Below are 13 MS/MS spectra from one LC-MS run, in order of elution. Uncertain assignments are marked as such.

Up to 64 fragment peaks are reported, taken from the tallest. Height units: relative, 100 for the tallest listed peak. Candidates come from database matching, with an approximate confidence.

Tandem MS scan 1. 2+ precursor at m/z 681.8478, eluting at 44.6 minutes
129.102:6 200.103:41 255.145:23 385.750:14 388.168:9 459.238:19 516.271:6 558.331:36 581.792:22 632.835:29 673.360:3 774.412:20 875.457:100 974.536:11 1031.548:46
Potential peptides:
  AGAMGVTTDGRPTK selected as M+1 (0.99)
PTMs: none | Intensity explained: 78% | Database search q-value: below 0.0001
Fragment matches:
y8 875.457
y10 1031.548
b3 200.103
y5 558.331
y11++ 581.792
y7 774.412
y9 974.536
b5 388.168
y10++ 516.271
y1-H2O 129.102
y6 673.360

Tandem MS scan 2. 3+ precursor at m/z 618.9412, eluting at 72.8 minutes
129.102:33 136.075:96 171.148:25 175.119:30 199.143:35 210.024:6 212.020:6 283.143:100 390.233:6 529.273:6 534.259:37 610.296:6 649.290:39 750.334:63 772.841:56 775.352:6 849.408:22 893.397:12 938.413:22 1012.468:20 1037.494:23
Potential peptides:
  FYSDSDKYVTN[Deamidated]GSTNR (0.90)
PTMs: deamidation on N11 | Intensity explained: 72% | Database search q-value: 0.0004
Fragment matches:
a2 283.143
imm. Y 136.075
y7 750.334
y14++ 772.841
y6 649.290
y5 534.259
y1 175.119
y8 849.408
y9 1012.468

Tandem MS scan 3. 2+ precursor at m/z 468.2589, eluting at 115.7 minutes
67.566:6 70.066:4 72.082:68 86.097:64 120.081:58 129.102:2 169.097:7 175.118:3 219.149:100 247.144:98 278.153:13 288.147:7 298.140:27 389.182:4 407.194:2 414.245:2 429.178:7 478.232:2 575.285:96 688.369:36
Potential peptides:
  VFIPAEMK selected as M+1 (0.99)
PTMs: none | Intensity explained: 98% | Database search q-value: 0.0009
Fragment matches:
a2 219.149
b2 247.144
y5 575.285
imm. V 72.082
imm. L/I 86.097
imm. F 120.081
y6 688.369
internal PAE 298.140
y2 278.153
y5++ 288.147
internal PAEM 429.178
internal PA 169.097
imm. P 70.066
y3-H2O 389.182
y1-H2O 129.102
y4 478.232
y3 407.194

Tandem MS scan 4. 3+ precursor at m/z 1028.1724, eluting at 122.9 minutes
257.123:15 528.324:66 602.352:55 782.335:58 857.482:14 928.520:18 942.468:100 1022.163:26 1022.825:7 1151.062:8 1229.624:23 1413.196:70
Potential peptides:
  AGQPAAEGVHWSSKGEGEFEVATIDKPQR selected as M+1 (0.40)
  AGQPAAEGVHWSSKGEGEFEVATVEKPQR selected as M+1 (0.20)
  something unlisted (0.40)
Fragment matches (best match):
y26+++ 942.468
y26++ 1413.196
y4 528.324
precursor-NH3+++ 1022.163
y8 928.520
b3 257.123
y7 857.482
y20++ 1151.062

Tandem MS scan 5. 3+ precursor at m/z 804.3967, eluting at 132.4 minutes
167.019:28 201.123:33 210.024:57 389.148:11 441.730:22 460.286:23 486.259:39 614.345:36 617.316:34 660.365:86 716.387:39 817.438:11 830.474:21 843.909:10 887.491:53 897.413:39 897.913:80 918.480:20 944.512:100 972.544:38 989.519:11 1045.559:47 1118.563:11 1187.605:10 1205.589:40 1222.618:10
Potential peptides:
  RFNAQVTTAESC[Carbamidomethyl]TGGGIAEAITR selected as M+1 (0.99)
PTMs: carbamidomethylation on C12 | Intensity explained: 64% | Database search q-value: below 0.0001
Fragment matches:
y10 944.512
y6 660.365
y9 887.491
y11 1045.559
b11 1205.589
b6 716.387
b9-H2O++ 486.259
b5 617.316
internal VT 201.123
y4 460.286
y8 830.474
b8 918.480
b9 989.519
b10 1118.563
b7 817.438
y12-H2O 1187.605

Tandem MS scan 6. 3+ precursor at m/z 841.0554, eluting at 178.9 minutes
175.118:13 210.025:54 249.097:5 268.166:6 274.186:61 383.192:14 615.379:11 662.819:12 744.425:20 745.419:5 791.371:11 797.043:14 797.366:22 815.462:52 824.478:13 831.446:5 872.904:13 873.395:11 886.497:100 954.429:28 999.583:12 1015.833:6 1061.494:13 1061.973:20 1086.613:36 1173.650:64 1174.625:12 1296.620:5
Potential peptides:
  MPGLDVYYAADGC[Carbamidomethyl]FEDKAQTLR selected as M+1 (0.90)
PTMs: carbamidomethylation on C13 | Intensity explained: 16% | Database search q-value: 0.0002
Fragment matches:
y16++ 954.429
y21+++ 797.043
y18++ 1061.494
y1 175.118
y15++ 872.904
y11++ 662.819
y14++ 791.371

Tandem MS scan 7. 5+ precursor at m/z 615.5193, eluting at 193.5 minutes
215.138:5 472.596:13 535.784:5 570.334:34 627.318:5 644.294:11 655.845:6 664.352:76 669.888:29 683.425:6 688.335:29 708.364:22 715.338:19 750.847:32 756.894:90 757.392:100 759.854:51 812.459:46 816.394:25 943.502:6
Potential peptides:
  EIEDC[Carbamidomethyl]LHHLGTVNLIGTVLNKADEQPR selected as M+2 (0.60)
  something unlisted (0.40)
Fragment matches:
y12++ 664.352
b13++ 759.854
b13-H2O++ 750.847
b14++ 816.394
y6 715.338
y5 644.294
y12-NH3++ 655.845
a2 215.138
y9++ 535.784

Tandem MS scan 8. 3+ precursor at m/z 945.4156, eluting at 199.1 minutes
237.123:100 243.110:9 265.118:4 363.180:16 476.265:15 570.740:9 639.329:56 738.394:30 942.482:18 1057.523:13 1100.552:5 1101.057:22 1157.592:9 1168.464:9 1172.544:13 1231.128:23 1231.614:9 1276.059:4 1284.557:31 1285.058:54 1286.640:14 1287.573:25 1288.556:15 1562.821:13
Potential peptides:
  TYPGYYHTGDGGYLDDDGFVYIMGR selected as M+2 (0.90)
PTMs: none | Intensity explained: 74% | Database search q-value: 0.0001
Fragment matches:
a2 237.123
y5 639.329
y23++ M+1 1285.058
y23++ 1284.557
y6 738.394
y11 1287.573
y8 942.482
y3 363.180
y4 476.265
y9 1057.523
y10 1172.544
y23-NH3++ 1276.059
b2 265.118

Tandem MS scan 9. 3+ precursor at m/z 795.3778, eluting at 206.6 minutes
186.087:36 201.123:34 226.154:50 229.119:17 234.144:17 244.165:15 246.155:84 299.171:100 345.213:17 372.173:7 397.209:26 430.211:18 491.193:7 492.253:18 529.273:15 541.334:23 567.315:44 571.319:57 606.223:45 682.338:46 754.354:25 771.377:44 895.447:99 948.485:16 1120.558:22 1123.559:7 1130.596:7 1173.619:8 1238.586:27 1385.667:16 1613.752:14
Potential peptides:
  NAIMVNQPMFDDIVNN[Deamidated]GLYSK (0.98)
PTMs: deamidation on N16 | Intensity explained: 66% | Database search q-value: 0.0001
Fragment matches:
b3 299.171
y8 895.447
y6 682.338
internal PMFDD 606.223
y5 567.315
b7 771.377
b2 186.087
internal DI-CO 201.123
y11 1238.586
y3 397.209
b7-NH3 754.354
b4 430.211
internal DI 229.119
y2 234.144
y12 1385.667
b5 529.273
y14 1613.752
y10 1123.559
internal PMFD 491.193

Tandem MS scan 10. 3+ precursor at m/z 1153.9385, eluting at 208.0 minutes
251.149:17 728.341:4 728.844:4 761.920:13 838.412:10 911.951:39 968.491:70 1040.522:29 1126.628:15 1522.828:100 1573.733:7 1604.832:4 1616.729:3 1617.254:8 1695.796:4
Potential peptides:
  HLGTVGGRFDPQGPAGEFIPGLEPLEGEIVIEK selected as M+1 (0.60)
  something unlisted (0.40)
Fragment matches:
y14 1522.828
b10 1040.522
b2 251.149
y10 1126.628
y14++ 761.920
y31++ 1604.832

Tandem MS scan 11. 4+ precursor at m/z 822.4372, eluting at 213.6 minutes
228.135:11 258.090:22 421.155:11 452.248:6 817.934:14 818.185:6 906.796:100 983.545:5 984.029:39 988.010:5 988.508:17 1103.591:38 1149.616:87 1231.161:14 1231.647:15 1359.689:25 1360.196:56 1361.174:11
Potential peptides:
  QVIAGVPC[Carbamidomethyl]YPLLSDKAEWQAFSLNPGLRR selected as M+1 (0.60)
  something unlisted (0.40)
Fragment matches:
y23+++ 906.796
y20++ 1149.616
y23++ M+1 1360.196
y23++ 1359.689
internal PC[Carbamidomethyl] 258.090
b9 988.508
y21++ 1231.161
precursor-NH3++++ 817.934
b2 228.135
internal PC[Carbamidomethyl]Y 421.155
b5-NH3 452.248
precursor-NH3++++ M+1 818.185
y17++ 988.010

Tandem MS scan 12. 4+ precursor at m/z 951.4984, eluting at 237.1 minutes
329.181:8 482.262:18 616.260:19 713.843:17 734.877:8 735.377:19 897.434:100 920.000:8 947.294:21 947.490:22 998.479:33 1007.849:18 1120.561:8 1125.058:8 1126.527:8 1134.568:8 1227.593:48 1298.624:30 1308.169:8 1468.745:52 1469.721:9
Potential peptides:
  QTVLGLGIPHTAPTADTFLTVSIGLATQTPAIGSHC[Carbamidomethyl]R selected as M+1 (0.45)
  Q[Deamidated]TVLGLGIPHTAPTADTFLTVSIGLATQTPAIGSHC[Carbamidomethyl]R (0.15)
  something unlisted (0.40)
Fragment matches (best match):
y8 897.434
y14 1468.745
y11 1227.593
y9 998.479
y12 1298.624
y5 616.260
y14++ M+1 735.377
b5-NH3 482.262
b3 329.181
y14++ 734.877
y10 1126.527

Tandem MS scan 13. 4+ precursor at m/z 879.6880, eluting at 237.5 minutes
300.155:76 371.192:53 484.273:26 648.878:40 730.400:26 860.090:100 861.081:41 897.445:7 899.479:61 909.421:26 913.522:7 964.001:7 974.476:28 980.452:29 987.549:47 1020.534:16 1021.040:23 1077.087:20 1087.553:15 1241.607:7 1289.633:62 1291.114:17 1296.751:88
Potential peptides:
  IAEAYFLQPPSVMQGHVGLDC[Carbamidomethyl]LLDEAYLAHR selected as M+2 (0.60)
  something unlisted (0.40)
Fragment matches:
y23+++ 860.090
y23++ 1289.633
y8 974.476
y6 730.400
y9 1087.553

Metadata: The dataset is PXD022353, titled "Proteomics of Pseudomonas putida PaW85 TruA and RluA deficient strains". The sample was prepared from Pseudomonas putida KT2440. The sample: strain: PaW85 (KT2440 isogenic); material: whole cells; genotype: truA deletion; medium: M9 glucose + casamino acids; time: mid-log phase. Cleavage enzyme: trypsin. Instrument: LTQ Orbitrap XL.